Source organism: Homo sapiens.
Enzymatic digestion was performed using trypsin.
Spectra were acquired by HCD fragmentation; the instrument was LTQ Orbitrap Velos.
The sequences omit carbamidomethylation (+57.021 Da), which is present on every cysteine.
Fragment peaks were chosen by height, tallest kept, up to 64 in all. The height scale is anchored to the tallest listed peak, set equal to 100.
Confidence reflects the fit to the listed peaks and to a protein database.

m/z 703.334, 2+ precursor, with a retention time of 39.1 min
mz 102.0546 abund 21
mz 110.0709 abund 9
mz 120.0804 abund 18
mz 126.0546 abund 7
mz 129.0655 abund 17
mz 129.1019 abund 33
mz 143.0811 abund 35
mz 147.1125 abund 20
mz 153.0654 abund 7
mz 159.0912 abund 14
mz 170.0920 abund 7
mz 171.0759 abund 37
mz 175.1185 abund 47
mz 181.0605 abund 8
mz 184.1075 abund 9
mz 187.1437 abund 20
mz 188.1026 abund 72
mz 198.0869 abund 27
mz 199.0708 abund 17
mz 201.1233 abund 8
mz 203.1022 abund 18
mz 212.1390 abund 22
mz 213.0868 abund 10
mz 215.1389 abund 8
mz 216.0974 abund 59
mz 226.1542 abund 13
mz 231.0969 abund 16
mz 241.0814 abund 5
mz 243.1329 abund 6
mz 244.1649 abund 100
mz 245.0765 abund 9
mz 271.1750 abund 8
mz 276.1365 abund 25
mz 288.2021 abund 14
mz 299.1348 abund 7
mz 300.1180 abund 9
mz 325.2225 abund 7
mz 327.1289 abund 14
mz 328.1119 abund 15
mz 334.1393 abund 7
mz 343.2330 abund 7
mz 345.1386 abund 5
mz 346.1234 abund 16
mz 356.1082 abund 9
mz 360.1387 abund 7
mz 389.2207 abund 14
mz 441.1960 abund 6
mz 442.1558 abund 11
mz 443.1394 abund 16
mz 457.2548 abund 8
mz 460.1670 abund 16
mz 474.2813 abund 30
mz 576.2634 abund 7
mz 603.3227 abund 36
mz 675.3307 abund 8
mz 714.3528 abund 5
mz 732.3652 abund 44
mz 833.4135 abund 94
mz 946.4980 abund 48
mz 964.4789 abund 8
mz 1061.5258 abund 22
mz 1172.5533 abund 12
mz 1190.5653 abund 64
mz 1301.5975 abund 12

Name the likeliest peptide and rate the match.
#1 NTEDLTEEWLR, probability 99%

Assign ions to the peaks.
102.05	E immonium
159.09	W immonium
175.12	y1
187.14	LT-CO internal
188.10	a2
198.09	b2-H2O
199.07	b2-NH3
203.10	TE-CO internal
213.09	TE-H2O internal
215.14	LT internal
216.10	b2
231.10	TE internal
245.08	ED internal
271.18	y2-NH3
288.20	y2
327.13	b3-H2O
328.11	b3-NH3
345.14	b3
346.12	TED internal
360.14	TEE internal
442.16	b4-H2O
443.14	b4-NH3
457.25	y3-NH3
460.17	b4
474.28	y3
603.32	y4
714.35	y5-H2O
732.37	y5
833.41	y6
946.50	y7
1061.53	y8
1172.55	y9-H2O
1190.57	y9

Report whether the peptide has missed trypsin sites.
Zero.

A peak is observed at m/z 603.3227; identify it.
Identity of m/z 603.3227: y4 - the last 4 residues (EWLR), charge 1+.

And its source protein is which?
Glia maturation factor beta (GMFB, P60983), residues 125 to 135.